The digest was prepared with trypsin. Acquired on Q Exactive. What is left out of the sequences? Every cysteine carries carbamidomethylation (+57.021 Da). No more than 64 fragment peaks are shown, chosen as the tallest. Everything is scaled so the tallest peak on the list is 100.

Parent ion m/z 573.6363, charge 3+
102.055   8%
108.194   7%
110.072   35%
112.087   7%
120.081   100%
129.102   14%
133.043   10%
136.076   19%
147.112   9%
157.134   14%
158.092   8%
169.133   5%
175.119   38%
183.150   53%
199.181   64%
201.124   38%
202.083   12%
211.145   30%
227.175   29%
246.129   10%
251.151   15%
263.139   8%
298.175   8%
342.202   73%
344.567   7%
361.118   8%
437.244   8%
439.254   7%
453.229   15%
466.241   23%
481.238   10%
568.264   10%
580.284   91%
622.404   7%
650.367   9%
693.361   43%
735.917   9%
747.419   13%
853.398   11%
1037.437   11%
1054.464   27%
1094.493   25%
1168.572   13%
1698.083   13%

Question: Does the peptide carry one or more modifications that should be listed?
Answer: None to report.

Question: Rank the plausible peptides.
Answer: IIDIPLSNCINSGFR (99%)

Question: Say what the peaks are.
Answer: R-NH3 immonium = 112.087, F immonium = 120.081, C(cam) immonium = 133.043, y1-NH3+ = 158.092, y1+ = 175.119, int(IP-CO) = 183.150, a2+ = 199.181, int(LS) = 201.124, int(SN) = 202.083, int(IP) = 211.145, b2+ = 227.175, int(PLS) = 298.175, b3+ = 342.202, int(IDIP) = 439.254, y4+ = 466.241, y5+ = 580.284, y6+ = 693.361, y7+ = 853.398, y9-NH3+ = 1037.437, y9+ = 1054.464

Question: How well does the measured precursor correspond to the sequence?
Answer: Error in ppm: +2.9 (calculated m/z 573.6347).

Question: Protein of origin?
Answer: Glucose-1-phosphate adenylyltransferase (glgC, S6A0Z5, Treponema pedis), residues 50 to 64.